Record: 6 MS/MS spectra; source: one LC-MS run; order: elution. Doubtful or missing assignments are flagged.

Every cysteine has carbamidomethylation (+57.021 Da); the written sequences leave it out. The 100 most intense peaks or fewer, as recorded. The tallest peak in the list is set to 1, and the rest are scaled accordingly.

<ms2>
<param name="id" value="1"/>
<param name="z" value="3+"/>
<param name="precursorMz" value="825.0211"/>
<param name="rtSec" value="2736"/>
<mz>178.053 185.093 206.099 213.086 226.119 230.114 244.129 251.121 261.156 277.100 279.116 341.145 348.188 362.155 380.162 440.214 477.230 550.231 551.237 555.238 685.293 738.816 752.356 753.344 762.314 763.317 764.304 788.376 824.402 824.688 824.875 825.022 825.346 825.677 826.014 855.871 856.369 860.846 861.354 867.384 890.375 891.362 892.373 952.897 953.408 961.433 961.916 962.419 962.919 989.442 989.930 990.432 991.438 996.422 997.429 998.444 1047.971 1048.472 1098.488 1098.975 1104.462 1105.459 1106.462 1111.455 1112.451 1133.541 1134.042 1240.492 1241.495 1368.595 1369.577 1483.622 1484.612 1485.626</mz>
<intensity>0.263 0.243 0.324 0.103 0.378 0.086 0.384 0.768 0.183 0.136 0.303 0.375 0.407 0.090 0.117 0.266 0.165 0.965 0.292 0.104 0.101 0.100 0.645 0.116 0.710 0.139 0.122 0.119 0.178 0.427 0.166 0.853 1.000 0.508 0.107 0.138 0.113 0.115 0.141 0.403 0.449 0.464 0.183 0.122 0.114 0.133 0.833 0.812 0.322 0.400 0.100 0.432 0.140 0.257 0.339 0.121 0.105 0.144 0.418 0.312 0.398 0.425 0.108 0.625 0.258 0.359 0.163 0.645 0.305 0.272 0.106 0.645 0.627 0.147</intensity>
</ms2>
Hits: unassigned

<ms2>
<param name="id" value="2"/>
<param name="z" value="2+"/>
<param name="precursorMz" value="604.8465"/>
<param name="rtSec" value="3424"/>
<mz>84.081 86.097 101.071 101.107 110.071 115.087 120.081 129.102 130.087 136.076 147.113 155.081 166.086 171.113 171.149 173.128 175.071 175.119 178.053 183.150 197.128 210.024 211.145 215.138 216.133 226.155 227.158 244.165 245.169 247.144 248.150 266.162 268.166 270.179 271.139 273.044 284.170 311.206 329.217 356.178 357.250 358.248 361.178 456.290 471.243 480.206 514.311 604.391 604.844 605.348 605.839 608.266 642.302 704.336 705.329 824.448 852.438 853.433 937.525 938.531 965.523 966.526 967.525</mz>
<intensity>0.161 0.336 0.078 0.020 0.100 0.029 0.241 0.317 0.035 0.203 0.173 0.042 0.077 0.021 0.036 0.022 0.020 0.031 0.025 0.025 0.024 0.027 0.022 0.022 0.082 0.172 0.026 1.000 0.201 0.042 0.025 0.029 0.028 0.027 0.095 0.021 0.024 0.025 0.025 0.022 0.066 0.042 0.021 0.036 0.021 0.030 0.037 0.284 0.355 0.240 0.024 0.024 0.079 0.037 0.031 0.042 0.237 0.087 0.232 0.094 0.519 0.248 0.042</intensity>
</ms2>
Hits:
1) Q(-nh3)RLCTPLLPK (0.35)
Peak labels: imm K-NH3 = 84.081, imm L/I = 86.097, imm K = 101.107, y1-H2O+ = 129.102, y1-NH3+ = 130.087, y1+ = 147.113, PL-CO internal = 183.150, PL internal = 211.145, y2-H2O+ = 226.155, y2-H2O+ isotope = 227.158, y2+ = 244.165, y2+ isotope = 245.169, y3+ = 357.250, b6-H2O++ = 361.178, precursor++ = 604.844, precursor++ isotope = 605.348, b5+ = 642.302, a7+ = 824.448, b7+ = 852.438, a8+ = 937.525, a8+ isotope = 938.531, b8+ = 965.523, b8+ isotope = 966.526, b8+ 2nd isotope = 967.525

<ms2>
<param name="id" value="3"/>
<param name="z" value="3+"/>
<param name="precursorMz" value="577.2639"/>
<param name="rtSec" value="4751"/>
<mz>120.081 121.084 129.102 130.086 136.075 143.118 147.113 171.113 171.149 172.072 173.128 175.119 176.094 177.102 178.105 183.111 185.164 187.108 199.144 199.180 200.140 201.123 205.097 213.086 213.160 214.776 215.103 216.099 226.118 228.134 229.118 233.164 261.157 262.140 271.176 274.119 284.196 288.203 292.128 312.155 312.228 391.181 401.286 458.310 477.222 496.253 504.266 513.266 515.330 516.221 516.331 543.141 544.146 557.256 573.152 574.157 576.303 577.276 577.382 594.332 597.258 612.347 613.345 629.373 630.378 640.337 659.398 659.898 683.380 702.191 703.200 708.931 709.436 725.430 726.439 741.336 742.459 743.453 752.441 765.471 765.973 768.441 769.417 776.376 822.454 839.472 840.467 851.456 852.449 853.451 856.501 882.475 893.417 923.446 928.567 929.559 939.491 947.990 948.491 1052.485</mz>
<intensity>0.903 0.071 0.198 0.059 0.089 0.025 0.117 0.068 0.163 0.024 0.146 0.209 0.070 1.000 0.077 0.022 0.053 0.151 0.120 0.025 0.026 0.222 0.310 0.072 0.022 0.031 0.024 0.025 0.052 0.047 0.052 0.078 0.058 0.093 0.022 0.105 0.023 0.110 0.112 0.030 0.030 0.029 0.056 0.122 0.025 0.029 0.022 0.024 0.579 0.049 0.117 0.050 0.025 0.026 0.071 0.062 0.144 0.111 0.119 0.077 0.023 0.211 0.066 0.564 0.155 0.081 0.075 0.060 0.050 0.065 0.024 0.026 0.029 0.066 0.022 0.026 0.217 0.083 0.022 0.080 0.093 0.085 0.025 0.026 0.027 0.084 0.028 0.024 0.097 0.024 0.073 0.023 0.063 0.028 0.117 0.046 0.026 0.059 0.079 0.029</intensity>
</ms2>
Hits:
1) GFSLDEATNLNGGLLR, carrying an iron(III) ion in place of three protons (+52.911 Da) at an undetermined site (0.90)
Taxon: Homo sapiens
Peak labels: imm F = 120.081, imm F isotope = 121.084, GL-CO internal = 143.118, GL internal = 171.113, NG internal = 172.072, SL-CO internal = 173.128, y1+ = 175.119, a2+ = 177.102, a2+ isotope = 178.105, NL-CO internal = 200.140, SL internal = 201.123, b2+ = 205.097, TN internal = 216.099, NL internal = 228.134, y2-NH3+ = 271.176, b3-H2O+ = 274.119, GLL internal = 284.196, y2+ = 288.203, b3+ = 292.128, y3+ = 401.286, y4+ = 458.310, y5+ = 515.330, y5+ isotope = 516.331, b5+ = 573.152, y6-NH3+ = 612.347, y6-NH3+ isotope = 613.345, y6+ = 629.373, y6+ isotope = 630.378, b6+ = 702.191, b6+ isotope = 703.200, y7-NH3+ = 725.430, y7-NH3+ isotope = 726.439, y7+ = 742.459, y8-NH3+ = 839.472, y8+ = 856.501

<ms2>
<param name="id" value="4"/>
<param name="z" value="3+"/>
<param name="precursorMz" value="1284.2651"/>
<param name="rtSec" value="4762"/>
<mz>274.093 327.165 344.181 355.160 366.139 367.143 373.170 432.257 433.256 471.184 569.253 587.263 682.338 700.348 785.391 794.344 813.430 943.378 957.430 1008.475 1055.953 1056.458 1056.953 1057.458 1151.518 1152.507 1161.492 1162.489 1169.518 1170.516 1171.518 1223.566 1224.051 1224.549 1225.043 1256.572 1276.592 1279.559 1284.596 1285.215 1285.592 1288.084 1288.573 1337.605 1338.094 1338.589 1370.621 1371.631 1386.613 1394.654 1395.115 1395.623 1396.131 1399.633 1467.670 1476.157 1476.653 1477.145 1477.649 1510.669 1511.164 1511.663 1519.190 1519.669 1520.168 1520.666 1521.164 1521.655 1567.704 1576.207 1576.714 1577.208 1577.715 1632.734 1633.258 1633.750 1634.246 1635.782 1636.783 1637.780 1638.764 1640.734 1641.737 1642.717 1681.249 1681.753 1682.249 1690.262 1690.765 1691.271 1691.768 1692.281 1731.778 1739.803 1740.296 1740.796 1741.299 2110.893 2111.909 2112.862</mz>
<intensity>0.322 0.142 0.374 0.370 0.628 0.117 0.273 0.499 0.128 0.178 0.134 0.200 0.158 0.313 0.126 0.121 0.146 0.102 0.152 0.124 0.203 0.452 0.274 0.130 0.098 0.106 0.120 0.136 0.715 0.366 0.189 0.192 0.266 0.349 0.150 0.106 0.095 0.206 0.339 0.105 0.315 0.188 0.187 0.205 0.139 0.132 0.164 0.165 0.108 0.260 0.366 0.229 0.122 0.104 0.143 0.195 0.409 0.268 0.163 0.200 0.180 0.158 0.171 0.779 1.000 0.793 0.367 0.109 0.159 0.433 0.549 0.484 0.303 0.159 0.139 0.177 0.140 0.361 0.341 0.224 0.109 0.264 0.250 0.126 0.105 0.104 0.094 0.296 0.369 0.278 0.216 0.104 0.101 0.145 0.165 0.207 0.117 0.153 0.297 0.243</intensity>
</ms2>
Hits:
1) ADSVVDLLSYNVQ(deam)GSGETTYDHKNTFTLSCDGSLR (0.50)
2) ADSVVDLLSYN(deam)VQGSGETTYDHKNTFTLSCDGSLR (0.10)
Peak labels, taking the likeliest candidate: b4-H2O+ = 355.160, b4+ = 373.170, y4+ = 432.257, b6-H2O+ = 569.253, b6+ = 587.263, b7-H2O+ = 682.338, b7+ = 700.348, y7+ = 794.344, b8+ = 813.430, y16++ = 957.430, y9+ = 1008.475, y20++ = 1151.518, y22++ = 1223.566, y11+ = 1256.572, y23-NH3++ = 1279.559, y23++ = 1288.084, y24++ = 1337.605, y12+ = 1370.621, y12+ isotope = 1371.631, y25++ = 1394.654, y26-NH3++ = 1467.670, y26++ = 1476.157, y26++ isotope = 1476.653, y26++ 2nd isotope = 1477.145, y26++ 3rd isotope = 1477.649, y27-H2O++ = 1510.669, y27-H2O++ isotope = 1511.164, y27-H2O++ 2nd isotope = 1511.663, y27++ = 1519.669, y27++ isotope = 1520.168, y27++ 2nd isotope = 1520.666, y27++ 3rd isotope = 1521.164, y28-NH3++ = 1567.704, y28++ = 1576.207, y28++ isotope = 1576.714, y28++ 2nd isotope = 1577.208, y28++ 3rd isotope = 1577.715, y29++ = 1632.734, y14+ = 1635.782, y14+ isotope = 1636.783, y14+ 2nd isotope = 1637.780, y30-H2O++ = 1681.249, y30-H2O++ isotope = 1681.753, y30-H2O++ 2nd isotope = 1682.249, y30++ = 1690.262, y30++ isotope = 1690.765, y30++ 2nd isotope = 1691.271, y30++ 3rd isotope = 1691.768, y31++ = 1739.803, y31++ isotope = 1740.296, y31++ 2nd isotope = 1740.796, y31++ 3rd isotope = 1741.299

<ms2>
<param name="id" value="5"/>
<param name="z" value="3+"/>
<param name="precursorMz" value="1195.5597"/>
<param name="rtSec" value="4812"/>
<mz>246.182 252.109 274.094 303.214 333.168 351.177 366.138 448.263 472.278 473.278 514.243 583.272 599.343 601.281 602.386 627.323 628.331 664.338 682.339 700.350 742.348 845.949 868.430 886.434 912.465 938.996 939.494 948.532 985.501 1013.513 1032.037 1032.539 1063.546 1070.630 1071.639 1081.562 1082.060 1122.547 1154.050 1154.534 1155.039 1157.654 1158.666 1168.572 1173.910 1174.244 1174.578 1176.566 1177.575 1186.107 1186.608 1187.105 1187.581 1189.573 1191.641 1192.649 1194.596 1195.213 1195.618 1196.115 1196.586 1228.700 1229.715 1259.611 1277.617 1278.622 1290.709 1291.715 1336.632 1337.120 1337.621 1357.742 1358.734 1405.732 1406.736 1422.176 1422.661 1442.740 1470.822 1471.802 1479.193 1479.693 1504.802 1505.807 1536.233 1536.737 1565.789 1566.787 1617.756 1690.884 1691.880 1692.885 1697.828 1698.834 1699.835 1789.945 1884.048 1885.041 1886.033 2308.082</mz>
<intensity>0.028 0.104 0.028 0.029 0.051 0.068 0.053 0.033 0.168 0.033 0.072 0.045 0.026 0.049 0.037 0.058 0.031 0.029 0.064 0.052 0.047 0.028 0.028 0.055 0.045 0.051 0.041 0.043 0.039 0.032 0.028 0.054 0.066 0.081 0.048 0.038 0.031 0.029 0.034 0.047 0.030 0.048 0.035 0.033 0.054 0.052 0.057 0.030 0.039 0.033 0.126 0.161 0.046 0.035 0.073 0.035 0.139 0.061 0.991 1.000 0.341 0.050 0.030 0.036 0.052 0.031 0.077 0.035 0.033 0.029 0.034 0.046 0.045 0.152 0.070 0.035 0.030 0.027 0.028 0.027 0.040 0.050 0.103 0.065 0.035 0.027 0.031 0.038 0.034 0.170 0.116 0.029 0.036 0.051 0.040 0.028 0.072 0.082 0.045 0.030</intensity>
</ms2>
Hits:
1) HNVYIN(deam)GITYTPVSSTN(deam)EKDM(ox)YSFLEDMGLK (0.95)
Theoretical neutral mass: 3583.6375 Da
Precursor mass error: +5.5 ppm
Taxon: Homo sapiens
Order not fixed by the main ion series: H1-N2, G7-I8, P12-D27, M28-K31
Peak labels: b2+ = 252.109, b3-H2O+ = 333.168, b3+ = 351.177, y4+ = 448.263, b4+ = 514.243, b5+ = 627.323, b5+ isotope = 628.331, b6+ = 742.348, b8+ = 912.465, b9+ = 1013.513, y20++ = 1154.534, y20++ isotope = 1155.039, b10+ = 1176.566, b10+ isotope = 1177.575, b11-H2O+ = 1259.611, b11+ = 1277.617, b11+ isotope = 1278.622, y20+ = 2308.082

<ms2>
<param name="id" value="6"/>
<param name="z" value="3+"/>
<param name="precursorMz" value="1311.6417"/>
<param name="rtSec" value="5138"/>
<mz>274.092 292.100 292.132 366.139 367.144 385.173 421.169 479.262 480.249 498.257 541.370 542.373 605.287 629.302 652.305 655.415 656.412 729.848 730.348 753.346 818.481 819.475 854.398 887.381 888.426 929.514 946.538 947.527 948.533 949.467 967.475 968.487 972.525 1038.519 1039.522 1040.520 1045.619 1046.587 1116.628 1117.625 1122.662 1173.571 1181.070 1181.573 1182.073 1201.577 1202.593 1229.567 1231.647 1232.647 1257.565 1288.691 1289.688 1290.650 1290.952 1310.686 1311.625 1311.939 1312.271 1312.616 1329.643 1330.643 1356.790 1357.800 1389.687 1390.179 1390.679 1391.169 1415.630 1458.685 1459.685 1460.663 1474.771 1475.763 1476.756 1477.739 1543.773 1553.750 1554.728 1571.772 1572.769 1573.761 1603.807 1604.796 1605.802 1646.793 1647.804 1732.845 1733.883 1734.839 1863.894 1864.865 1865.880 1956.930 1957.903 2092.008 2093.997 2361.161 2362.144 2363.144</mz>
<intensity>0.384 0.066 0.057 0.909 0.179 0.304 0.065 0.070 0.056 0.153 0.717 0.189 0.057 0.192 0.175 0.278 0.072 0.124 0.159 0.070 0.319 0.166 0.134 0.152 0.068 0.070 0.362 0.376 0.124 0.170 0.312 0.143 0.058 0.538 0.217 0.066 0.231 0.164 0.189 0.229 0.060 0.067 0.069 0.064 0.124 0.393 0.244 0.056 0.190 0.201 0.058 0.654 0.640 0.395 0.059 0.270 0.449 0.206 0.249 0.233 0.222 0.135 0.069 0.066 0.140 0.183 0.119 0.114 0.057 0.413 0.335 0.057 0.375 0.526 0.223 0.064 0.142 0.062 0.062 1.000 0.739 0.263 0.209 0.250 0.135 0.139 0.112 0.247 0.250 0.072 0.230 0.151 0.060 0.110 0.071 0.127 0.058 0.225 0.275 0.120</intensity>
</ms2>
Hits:
1) GGASEHITTLAYQELPTADLMQ(deam)EWGDAVQYNPAIIK isolated at M+1 (0.90)
Theoretical neutral mass: 3930.8986 Da
Taxon: Homo sapiens
Order not fixed by the main ion series: G1-I7, P16-A18, D19-L20, G25-D26, P32-K36
Peak labels: PTAD internal = 385.173, YQE internal = 421.169, PTADL internal = 498.257, y5+ = 541.370, y5+ isotope = 542.373, b7+ = 652.305, y6+ = 655.415, y6+ isotope = 656.412, b14++ = 729.848, b14++ isotope = 730.348, b8+ = 753.346, y7+ = 818.481, b9+ = 854.398, y8-NH3+ = 929.514, y8+ = 946.538, b10-H2O+ = 949.467, b10+ = 967.475, b10+ isotope = 968.487, b11+ = 1038.519, b11+ isotope = 1039.522, b11+ 2nd isotope = 1040.520, y9+ = 1045.619, y10+ = 1116.628, y10+ isotope = 1117.625, y21++ = 1181.070, y21++ isotope = 1181.573, y21++ 2nd isotope = 1182.073, b12+ = 1201.577, b23++ = 1229.567, y12+ = 1288.691, y12+ isotope = 1289.688, b13+ = 1329.643, b13+ isotope = 1330.643, b14+ = 1458.685, b14+ isotope = 1459.685, y13+ = 1474.771, y13+ isotope = 1475.763, y13+ 2nd isotope = 1476.756, a15+ = 1543.773, b15-H2O+ = 1553.750, b15-NH3+ = 1554.728, b15+ = 1571.772, b15+ isotope = 1572.769, b15+ 2nd isotope = 1573.761, y14+ = 1603.807, y15+ = 1732.845, y16+ = 1863.894, y18+ = 2092.008, y21+ = 2361.161

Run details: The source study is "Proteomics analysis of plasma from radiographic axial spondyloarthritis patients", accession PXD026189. Material from Homo sapiens was analysed. Sample conditions: material: depleted plasma; treatment: adalimumab; clinical group: axial spondyloarthritis, responder. enzyme=trypsin. Mass spectrometer used: Q Exactive HF.